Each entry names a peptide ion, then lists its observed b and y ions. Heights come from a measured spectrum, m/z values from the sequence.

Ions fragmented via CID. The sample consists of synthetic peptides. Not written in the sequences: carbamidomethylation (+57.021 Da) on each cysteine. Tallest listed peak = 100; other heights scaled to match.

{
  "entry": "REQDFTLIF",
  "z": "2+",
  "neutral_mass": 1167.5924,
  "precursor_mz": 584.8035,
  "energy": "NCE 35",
  "m_z": [166.086, 265.122, 279.170, 286.151, 389.180, 392.254, 414.210, 445.722, 493.302, 502.264, 529.237, 640.370, 676.305, 755.397, 777.353, 883.456, 890.437, 1003.521, 1012.499],
  "abundance": [1, 1, 17, 1, 1, 2, 1, 22, 11, 100, 4, 1, 3, 1, 4, 1, 57, 9, 1],
  "label": ["y1", "b4++", "y2", "b2", "b6++", "y3", "b3", "b7++", "y4", "b8++", "b4", "y5", "b5", "y6", "b6", "y7", "b7", "b8", "y8"]
}

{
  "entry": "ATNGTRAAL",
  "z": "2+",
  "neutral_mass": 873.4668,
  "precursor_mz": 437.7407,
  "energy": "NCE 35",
  "m_z": [132.102, 173.092, 203.139, 266.166, 274.176, 287.135, 301.156, 336.675, 344.156, 351.698, 402.222, 430.277, 445.204, 531.325, 588.346, 601.305, 672.342, 702.389, 743.379, 803.437],
  "abundance": [30, 32, 64, 2, 5, 7, 1, 9, 11, 66, 20, 9, 1, 18, 48, 14, 21, 100, 56, 1],
  "label": ["y1", "b2", "y2", "y5++", "y3", "b3", "b6++", "b7++", "b4", "y7++", "y8++", "y4", "b5", "y5", "y6", "b6", "b7", "y7", "b8", "y8"]
}

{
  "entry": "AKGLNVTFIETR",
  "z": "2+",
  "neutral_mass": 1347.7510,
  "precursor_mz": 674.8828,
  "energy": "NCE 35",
  "m_z": [200.139, 257.161, 276.167, 292.182, 342.706, 370.245, 383.708, 405.209, 416.240, 433.243, 484.288, 490.264, 518.293, 537.303, 575.317, 583.356, 639.364, 665.362, 684.404, 766.409, 831.472, 865.478, 944.556, 979.521, 1073.599, 1092.605, 1149.626, 1174.647, 1277.721],
  "abundance": [6, 2, 35, 1, 4, 7, 1, 15, 1, 1, 5, 1, 15, 1, 1, 22, 24, 44, 4, 91, 6, 36, 12, 63, 32, 13, 100, 3, 1],
  "label": ["b2", "b3", "y2", "b6++", "b7++", "b4", "y6++", "y3", "b8++", "y7++", "b5", "y8++", "y4", "b10++", "y10++", "b6", "y11++", "y5", "b7", "y6", "b8", "y7", "b9", "y8", "b10", "y9", "y10", "b11", "y11"]
}

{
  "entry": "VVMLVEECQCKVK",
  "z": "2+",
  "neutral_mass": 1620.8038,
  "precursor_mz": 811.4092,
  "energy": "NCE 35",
  "m_z": [246.181, 330.185, 374.276, 411.702, 443.269, 534.307, 540.744, 542.337, 590.278, 646.820, 662.365, 671.380, 688.822, 712.341, 738.356, 761.875, 800.422, 822.396, 951.439, 960.453, 1080.481, 1088.511, 1179.550, 1248.542, 1292.634, 1376.637, 1423.674, 1475.705, 1522.743],
  "abundance": [2, 23, 3, 7, 27, 17, 5, 15, 16, 21, 20, 9, 7, 56, 5, 18, 18, 30, 40, 3, 100, 2, 54, 5, 14, 7, 10, 22, 1],
  "label": ["y2", "b3", "y3", "y6++", "b4", "y4", "y8++", "b5", "y9++", "y10++", "y5", "b6", "b11++", "y11++", "b12++", "y12++", "b7", "y6", "y7", "b8", "y8", "b9", "y9", "b10", "y10", "b11", "y11", "b12", "y12"]
}